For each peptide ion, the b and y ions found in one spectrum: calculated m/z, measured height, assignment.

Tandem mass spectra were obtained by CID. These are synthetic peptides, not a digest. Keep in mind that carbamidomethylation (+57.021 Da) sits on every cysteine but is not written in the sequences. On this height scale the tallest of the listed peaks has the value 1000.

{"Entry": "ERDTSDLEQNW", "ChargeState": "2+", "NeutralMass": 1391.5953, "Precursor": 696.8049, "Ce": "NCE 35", "masses": [205.10, 286.15, 319.14, 352.65, 401.18, 409.19, 447.20, 473.71, 502.23, 537.74, 576.24, 589.26, 594.76, 632.28, 689.33, 704.28, 804.35, 817.37, 891.38, 946.41, 992.43, 1074.47, 1107.46, 1188.51], "heights": [91, 45, 227, 68, 45, 45, 182, 45, 136, 91, 250, 205, 409, 114, 1000, 68, 45, 477, 45, 568, 45, 295, 68, 250], "ion": ["y1", "b2", "y2", "b6²⁺", "b3", "b7²⁺", "y3", "b8²⁺", "b4", "b9²⁺", "y4", "b5", "b10²⁺", "y10²⁺", "y5", "b6", "y6", "b7", "y7", "b8", "y8", "b9", "y9", "b10"]}

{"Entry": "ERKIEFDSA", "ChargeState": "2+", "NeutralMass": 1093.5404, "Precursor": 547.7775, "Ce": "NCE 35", "masses": [177.09, 286.15, 292.11, 328.69, 402.22, 414.25, 439.18, 459.74, 483.26, 503.25, 527.33, 568.22, 656.37, 681.31, 803.44, 809.40, 918.47, 965.51], "heights": [80, 70, 30, 20, 60, 90, 180, 1000, 500, 900, 150, 50, 190, 50, 160, 30, 150, 20], "ion": ["y2", "b2", "y3", "b5²⁺", "b6²⁺", "b3", "y4", "b7²⁺", "y8²⁺", "b8²⁺", "b4", "y5", "b5", "y6", "b6", "y7", "b7", "y8"]}

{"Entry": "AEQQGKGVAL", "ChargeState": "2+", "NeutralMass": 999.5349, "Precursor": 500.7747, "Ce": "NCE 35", "masses": [201.09, 203.14, 329.15, 359.23, 399.71, 400.73, 435.23, 457.20, 465.26, 487.32, 514.23, 544.35, 642.32, 672.40, 699.34, 798.41, 800.46, 869.45], "heights": [100, 480, 110, 40, 100, 590, 440, 160, 30, 40, 40, 330, 100, 160, 30, 1000, 150, 340], "ion": ["b2", "y2", "b3", "y4", "b8²⁺", "y8²⁺", "b9²⁺", "b4", "y9²⁺", "y5", "b5", "y6", "b6", "y7", "b7", "b8", "y8", "b9"]}

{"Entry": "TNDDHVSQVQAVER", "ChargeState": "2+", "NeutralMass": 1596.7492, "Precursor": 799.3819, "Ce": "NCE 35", "masses": [304.16, 403.23, 446.15, 474.27, 576.81, 583.21, 598.27, 602.33, 634.32, 682.28, 691.84, 701.39, 748.86, 769.31, 829.45, 897.37, 916.48, 996.44, 1015.55, 1124.50, 1152.61, 1195.53, 1267.64, 1294.60, 1423.64], "heights": [70, 50, 20, 130, 160, 200, 20, 160, 140, 480, 140, 170, 40, 110, 120, 80, 1000, 130, 300, 100, 60, 50, 10, 90, 50], "ion": ["y2", "y3", "b4", "y4", "y10²⁺", "b5", "b11²⁺", "y5", "y11²⁺", "b6", "y12²⁺", "y6", "y13²⁺", "b7", "y7", "b8", "y8", "b9", "y9", "b10", "y10", "b11", "y11", "b12", "b13"]}

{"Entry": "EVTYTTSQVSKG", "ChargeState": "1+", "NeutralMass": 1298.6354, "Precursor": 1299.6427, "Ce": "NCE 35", "masses": [493.23, 518.29, 605.33, 695.32, 706.37, 782.36, 807.42, 910.42, 970.48, 1009.48, 1071.53, 1096.52, 1170.60, 1224.61], "heights": [76, 215, 291, 63, 367, 89, 380, 443, 430, 1000, 468, 177, 228, 139], "ion": ["b4", "y5", "y6", "b6", "y7", "b7", "y8", "b8", "y9", "b9", "y10", "b10", "y11", "b11"]}

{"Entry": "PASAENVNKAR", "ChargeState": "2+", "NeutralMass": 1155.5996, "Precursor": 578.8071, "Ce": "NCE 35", "masses": [169.10, 175.12, 246.16, 256.13, 327.17, 351.21, 374.25, 415.73, 451.25, 456.21, 488.29, 491.75, 494.76, 530.28, 570.25, 587.36, 669.32, 701.41, 783.36, 830.45, 901.48, 911.46, 982.50, 988.52, 1059.55], "heights": [40, 80, 70, 80, 80, 60, 60, 60, 120, 120, 250, 80, 1000, 430, 560, 140, 130, 460, 50, 340, 160, 30, 80, 380, 90], "ion": ["b2", "y1", "y2", "b3", "b4", "y6²⁺", "y3", "y7²⁺", "y8²⁺", "b5", "y4", "b10²⁺", "y9²⁺", "y10²⁺", "b6", "y5", "b7", "y6", "b8", "y7", "y8", "b9", "b10", "y9", "y10"]}

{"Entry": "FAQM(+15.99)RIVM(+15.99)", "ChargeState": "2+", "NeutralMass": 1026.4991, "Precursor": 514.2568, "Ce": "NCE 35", "masses": [166.05, 219.11, 265.12, 341.17, 347.17, 378.21, 382.20, 405.20, 431.73, 440.72, 494.21, 534.31, 650.31, 681.34, 763.39, 809.40, 862.46, 880.44], "heights": [270, 90, 310, 10, 60, 40, 100, 620, 170, 220, 110, 100, 70, 230, 540, 210, 1000, 40], "ion": ["y1", "b2", "y2", "y5²⁺", "b3", "y3", "b6²⁺", "y6²⁺", "b7²⁺", "y7²⁺", "b4", "y4", "b5", "y5", "b6", "y6", "b7", "y7"]}

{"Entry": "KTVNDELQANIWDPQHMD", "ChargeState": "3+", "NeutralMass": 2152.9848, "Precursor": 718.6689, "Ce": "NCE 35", "masses": [265.09, 314.13, 329.22, 344.17, 371.64, 402.14, 443.26, 464.74, 500.26, 521.23, 530.20, 557.28, 558.29, 578.25, 613.82, 627.26, 677.80, 687.33, 706.86, 742.28, 764.38, 798.86, 800.41, 812.90, 856.37, 876.93, 913.39, 928.36, 945.46, 999.51, 1010.98, 1013.45, 1041.45, 1113.55, 1155.49, 1226.53], "heights": [20, 50, 20, 10, 20, 60, 10, 140, 30, 60, 20, 250, 50, 60, 1000, 440, 30, 60, 200, 430, 260, 10, 70, 20, 20, 90, 30, 890, 210, 50, 70, 40, 60, 60, 40, 90], "ion": ["y2", "y5²⁺", "b3", "b6²⁺", "y6²⁺", "y3", "b4", "b8²⁺", "b9²⁺", "y8²⁺", "y4", "b10²⁺", "b5", "y9²⁺", "b11²⁺", "y5", "y11²⁺", "b6", "b12²⁺", "y6", "b13²⁺", "y13²⁺", "b7", "b14²⁺", "y14²⁺", "b15²⁺", "y15²⁺", "y7", "b16²⁺", "b9", "b17²⁺", "y17²⁺", "y8", "b10", "y9", "y10"]}